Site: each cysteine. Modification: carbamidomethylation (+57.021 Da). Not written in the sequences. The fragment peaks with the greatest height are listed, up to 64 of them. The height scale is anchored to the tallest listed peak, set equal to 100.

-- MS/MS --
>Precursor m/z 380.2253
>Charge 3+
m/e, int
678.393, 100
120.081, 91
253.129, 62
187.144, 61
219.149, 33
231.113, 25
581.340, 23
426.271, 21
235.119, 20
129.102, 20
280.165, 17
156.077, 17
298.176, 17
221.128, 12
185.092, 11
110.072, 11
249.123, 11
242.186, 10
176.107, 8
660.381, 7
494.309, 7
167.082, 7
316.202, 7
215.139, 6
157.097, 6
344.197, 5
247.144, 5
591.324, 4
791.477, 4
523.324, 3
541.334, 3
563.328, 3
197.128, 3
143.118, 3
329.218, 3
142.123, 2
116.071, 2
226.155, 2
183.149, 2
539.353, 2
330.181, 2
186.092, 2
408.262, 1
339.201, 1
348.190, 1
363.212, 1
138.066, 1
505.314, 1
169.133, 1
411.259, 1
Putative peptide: VFTLPSLKPH, probability 99%
PTMs: none
Calculated monoisotopic mass: 1137.6546 Da
Measured neutral mass: 1137.654 Da
Matched peaks:
mz,ion
156.077,y1
253.129,y2
494.309,y4
581.340,y5
678.393,y6
791.477,y7
247.144,b2
348.190,b3
138.066,y1-H2O
235.119,y2-H2O
363.212,y3-H2O
563.328,y5-H2O
660.381,y6-H2O
330.181,b3-H2O
219.149,a2
157.097,internal PS-CO
167.082,internal PS-H2O
185.092,internal PS
187.144,internal TL-CO
197.128,internal TL-H2O
215.139,internal TL
221.128,internal FT-CO
226.155,internal KP
231.113,internal FT-H2O
242.186,internal LK
249.123,internal FT
280.165,internal LPS-H2O
298.176,internal LPS
329.218,internal SLK
411.259,internal LPSL
426.271,internal PSLK
523.324,internal PSLKP
110.072,imm(H)
120.081,imm(F)

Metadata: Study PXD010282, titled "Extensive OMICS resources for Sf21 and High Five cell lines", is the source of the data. Species in the dataset: Spodoptera frugiperda and Trichoplusia ni. Sample details: strain: Sf21; material: cells; extract: tryptic peptides, high pH reversed-phase prefractionated; method: MaxQuant Andromeda peak list, HCD FTMS. For digestion, trypsin was used. Processing: isotope clusters collapsed and converted to charge 1; other peaks left as measured.